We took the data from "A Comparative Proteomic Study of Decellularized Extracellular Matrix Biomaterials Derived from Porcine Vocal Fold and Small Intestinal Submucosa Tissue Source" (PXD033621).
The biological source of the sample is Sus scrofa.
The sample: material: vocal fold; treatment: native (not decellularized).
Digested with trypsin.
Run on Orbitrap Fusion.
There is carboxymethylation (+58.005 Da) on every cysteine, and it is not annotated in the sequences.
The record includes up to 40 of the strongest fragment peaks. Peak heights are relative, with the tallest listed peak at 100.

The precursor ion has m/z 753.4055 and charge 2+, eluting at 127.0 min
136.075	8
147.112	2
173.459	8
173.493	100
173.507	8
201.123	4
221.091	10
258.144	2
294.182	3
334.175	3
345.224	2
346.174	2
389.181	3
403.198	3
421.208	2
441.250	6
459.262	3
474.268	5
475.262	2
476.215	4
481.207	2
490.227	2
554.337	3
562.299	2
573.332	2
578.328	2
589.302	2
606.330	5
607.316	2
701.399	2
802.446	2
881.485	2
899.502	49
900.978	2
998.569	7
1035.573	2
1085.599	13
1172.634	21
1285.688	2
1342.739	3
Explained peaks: 147.112 y1 +K, 294.182 y2 +F, 441.250 y3 +F, 554.337 y4 +L, 701.399 y5 +F, 802.446 y6 +T, 899.502 y7 +P, 998.569 y8 +V, 1085.599 y9 +S, 1172.634 y10 +S, 1342.739 y12 +GI, 221.091 b2 +YG, 334.175 b3 +I, 421.208 b4 +S, 881.485 y7-H2O, 403.198 b4-H2O, 490.227 b5-H2O, 589.302 b6-H2O, 201.123 IS internal, 258.144 GIS internal, 346.174 PTF internal, 459.262 PTFL internal, 606.330 PTFLF internal, 136.075 immonium Y
Candidates: {"YGISSVPTFLFFK": "confident, 99%"}
Monoisotopic mass: 1504.7966 Da
Observed mass: 1504.796 Da